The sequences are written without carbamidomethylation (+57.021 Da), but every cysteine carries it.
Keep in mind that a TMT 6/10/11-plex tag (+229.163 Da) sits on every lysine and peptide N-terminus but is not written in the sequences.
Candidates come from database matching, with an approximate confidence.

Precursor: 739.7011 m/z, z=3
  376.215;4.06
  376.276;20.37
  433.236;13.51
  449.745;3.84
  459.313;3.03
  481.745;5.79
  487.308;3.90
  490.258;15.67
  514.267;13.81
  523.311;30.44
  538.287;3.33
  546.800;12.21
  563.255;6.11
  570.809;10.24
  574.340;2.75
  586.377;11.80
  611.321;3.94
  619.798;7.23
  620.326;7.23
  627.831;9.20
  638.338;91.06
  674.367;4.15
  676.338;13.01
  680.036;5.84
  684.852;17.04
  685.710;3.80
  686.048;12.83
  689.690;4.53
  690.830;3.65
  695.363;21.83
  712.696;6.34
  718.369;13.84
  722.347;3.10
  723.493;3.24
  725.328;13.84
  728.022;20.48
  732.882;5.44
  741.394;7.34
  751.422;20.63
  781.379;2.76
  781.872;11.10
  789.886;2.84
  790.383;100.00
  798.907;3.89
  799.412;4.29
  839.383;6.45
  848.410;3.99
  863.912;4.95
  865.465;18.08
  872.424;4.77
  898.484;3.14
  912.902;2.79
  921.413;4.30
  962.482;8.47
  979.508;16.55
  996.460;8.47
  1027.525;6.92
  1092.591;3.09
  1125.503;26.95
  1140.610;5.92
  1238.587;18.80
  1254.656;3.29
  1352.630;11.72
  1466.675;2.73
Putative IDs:
1. SGLVS(ph)NEELNNLDM(ox)K (confidence 99%)
Modifications: phosphorylation on S5 and oxidation on M14 | Error: +0.6 ppm | Matched intensity: 53% | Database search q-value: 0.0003 | Taxon: Plasmodium falciparum | Neutral mass: 2216.081 Da | Residues whose order the peaks leave open: S1-L3, S5-E7
Peak annotations: 376.276 -> y1 +K | 523.311 -> y2 +M(ox) | 638.338 -> y3 +D | 751.422 -> y4 +L | 376.215 -> y4^2+ | 865.465 -> y5 +N | 433.236 -> y5^2+ | 979.508 -> y6 +N | 490.258 -> y6^2+ | 1092.591 -> y7 +L | 546.800 -> y7^2+ | 611.321 -> y8^2+ +E | 487.308 -> b3 +SGL | 586.377 -> b4 +V | 996.460 -> b7 +S(ph)NE | 1125.503 -> b8 +E | 1238.587 -> b9 +L | 1352.630 -> b10 +N | 1466.675 -> b11 +N | 574.340 -> y3-64 | 620.326 -> y3-18 | 962.482 -> y6-17 | 481.745 -> y6-17^2+ | 538.287 -> y7-17^2+ | 898.484 -> b7-98 | 1027.525 -> b8-98 | 1140.610 -> b9-98 | 1254.656 -> b10-98 | 459.313 -> a3 | 718.369 -> prec-64^3+

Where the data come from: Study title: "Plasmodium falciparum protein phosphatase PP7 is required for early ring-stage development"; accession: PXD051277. Sampled organism(s): Plasmodium falciparum 3D7. Digestion of the proteins employed trypsin. Mass spectrometer Orbitrap Eclipse, fragmentation CID.